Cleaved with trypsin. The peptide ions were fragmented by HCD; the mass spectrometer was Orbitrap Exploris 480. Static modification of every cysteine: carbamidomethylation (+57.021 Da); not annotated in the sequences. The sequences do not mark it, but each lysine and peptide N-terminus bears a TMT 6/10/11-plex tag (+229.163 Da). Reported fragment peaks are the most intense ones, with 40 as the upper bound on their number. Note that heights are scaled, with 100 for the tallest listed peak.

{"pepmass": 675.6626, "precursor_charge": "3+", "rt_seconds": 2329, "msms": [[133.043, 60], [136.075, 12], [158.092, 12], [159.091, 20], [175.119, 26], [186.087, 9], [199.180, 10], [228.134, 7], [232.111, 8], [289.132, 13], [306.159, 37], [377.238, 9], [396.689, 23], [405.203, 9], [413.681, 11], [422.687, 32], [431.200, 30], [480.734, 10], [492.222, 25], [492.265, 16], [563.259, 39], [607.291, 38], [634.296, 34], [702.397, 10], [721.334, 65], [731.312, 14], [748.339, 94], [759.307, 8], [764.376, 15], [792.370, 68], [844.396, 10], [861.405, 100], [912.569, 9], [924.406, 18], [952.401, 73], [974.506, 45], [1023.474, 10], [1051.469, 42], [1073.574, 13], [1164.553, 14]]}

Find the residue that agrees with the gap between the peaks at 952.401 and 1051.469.
That is a gap of 99.068, so it matches valine (V) (residue mass 99.068).

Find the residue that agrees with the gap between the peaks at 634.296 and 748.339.
Gap 114.043: asparagine (N), residue mass 114.043.

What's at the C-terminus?
Arginine, symbol R.

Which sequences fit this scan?
FDDNACVLLNAAGEMR (99%)

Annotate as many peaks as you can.
133.043 [imm(C(cam))]; 158.092 [y1-NH3]; 175.119 [y1]; 186.087 [int(NA)]; 228.134 [int(LN)]; 289.132 [y2-NH3]; 306.159 [y2]; 377.238 [b1]; 492.222 [y4]; 492.265 [b2]; 563.259 [y5]; 607.291 [b3]; 634.296 [y6]; 721.334 [b4]; 731.312 [y7-NH3]; 748.339 [y7]; 764.376 [a5]; 792.370 [b5]; 844.396 [y8-NH3]; 924.406 [a6]; 952.401 [b6]; 974.506 [y9]; 1023.474 [a7]; 1051.469 [b7]; 1073.574 [y10]; 1164.553 [b8]

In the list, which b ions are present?
b1, b2, b3, b4, b5, b6, b7 and b8.

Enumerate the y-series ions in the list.
y1, y2, y4, y5, y6, y7, y9 and y10.

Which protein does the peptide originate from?
Large ribosomal subunit protein uL14 (rplN, A0A1Z3W7C2, Chryseobacterium indologenes), residues 79 to 94.